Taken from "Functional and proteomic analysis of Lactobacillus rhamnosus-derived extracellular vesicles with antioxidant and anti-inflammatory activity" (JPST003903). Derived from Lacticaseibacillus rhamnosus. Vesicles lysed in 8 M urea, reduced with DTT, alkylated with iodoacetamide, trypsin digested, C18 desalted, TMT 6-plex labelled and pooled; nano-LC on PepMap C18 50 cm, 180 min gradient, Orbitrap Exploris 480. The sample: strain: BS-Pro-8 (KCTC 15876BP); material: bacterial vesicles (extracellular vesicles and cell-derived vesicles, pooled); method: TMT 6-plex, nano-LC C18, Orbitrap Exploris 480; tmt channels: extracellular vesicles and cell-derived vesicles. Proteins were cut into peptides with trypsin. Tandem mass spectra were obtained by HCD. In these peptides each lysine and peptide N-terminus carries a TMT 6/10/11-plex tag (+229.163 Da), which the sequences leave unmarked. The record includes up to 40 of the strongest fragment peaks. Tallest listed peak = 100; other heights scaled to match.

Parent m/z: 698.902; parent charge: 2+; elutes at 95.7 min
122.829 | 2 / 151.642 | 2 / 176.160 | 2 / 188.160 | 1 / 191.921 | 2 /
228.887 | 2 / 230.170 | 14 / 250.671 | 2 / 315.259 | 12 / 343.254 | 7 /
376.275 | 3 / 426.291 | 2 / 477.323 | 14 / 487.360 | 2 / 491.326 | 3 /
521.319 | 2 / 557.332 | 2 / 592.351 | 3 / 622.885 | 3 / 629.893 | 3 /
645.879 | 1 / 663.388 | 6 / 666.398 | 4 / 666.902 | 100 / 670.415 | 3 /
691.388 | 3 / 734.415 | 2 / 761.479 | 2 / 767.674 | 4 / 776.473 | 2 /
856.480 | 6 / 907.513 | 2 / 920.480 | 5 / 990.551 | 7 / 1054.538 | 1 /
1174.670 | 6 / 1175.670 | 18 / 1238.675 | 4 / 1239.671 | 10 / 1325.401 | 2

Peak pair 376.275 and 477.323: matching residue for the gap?
With a residue mass of 101.048, threonine (T) matches the gap of 101.048.

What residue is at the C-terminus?
K (lysine).

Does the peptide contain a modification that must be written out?
Yes, the peptide is modified: oxidation on M2.

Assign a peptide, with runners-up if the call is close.
IM(ox)MIADTK - 95%

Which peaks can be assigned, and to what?
mz,ion
230.17,cleaved tag
315.26,a1
343.25,b1
376.28,y1
426.29,b2-64
477.32,y2
557.33,b3-64
592.35,y3
663.39,y4
666.90,precursor-64^2
670.42,b4-64
734.42,b4
776.47,y5
856.48,b6-64
907.51,y6
920.48,b6
990.55,y7-64
1054.54,y7